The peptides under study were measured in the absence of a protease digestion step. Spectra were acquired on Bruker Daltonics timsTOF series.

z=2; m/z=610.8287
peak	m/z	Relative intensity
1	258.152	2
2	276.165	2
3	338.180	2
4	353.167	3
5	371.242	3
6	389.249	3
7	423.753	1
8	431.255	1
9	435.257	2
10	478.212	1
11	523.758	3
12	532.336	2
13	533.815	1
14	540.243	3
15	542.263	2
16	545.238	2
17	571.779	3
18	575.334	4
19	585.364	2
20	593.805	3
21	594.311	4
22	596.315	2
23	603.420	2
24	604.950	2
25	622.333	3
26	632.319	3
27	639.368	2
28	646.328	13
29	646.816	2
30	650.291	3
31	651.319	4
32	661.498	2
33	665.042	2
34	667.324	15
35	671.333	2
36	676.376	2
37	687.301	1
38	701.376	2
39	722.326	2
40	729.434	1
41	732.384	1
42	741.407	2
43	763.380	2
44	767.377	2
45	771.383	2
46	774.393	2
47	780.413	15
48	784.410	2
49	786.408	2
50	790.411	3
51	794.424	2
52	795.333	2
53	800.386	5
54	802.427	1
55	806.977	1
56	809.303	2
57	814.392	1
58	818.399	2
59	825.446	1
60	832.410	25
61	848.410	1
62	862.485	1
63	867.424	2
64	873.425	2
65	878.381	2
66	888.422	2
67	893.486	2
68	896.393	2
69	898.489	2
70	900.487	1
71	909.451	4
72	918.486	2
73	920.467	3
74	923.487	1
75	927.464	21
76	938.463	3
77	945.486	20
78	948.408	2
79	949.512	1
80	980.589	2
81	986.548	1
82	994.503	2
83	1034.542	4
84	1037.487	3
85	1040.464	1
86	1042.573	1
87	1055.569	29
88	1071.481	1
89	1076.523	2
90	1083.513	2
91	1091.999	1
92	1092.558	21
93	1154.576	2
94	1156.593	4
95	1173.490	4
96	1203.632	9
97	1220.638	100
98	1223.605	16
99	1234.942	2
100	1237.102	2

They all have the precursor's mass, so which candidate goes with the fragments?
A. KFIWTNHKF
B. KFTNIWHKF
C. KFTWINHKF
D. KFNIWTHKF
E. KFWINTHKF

Option A. For the b and y ions, the match counts are 12 for A, 7 for B, 8 for C, 7 for D and 9 for E.

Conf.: 99%
Assigned peaks: {"parent": 1220.638, "b8": 1055.569, "y6": 832.410, "y8": 1092.558, "b7": 927.464, "y7": 945.486, "y5": 646.328, "b7-H2O": 909.451, "b4": 575.334, "b3-H2O": 371.242, "b6": 790.411, "b3": 389.249, "b2": 276.165, "b5": 676.376, "b2-H2O": 258.152, "y6-H2O": 814.392, "y3": 431.255}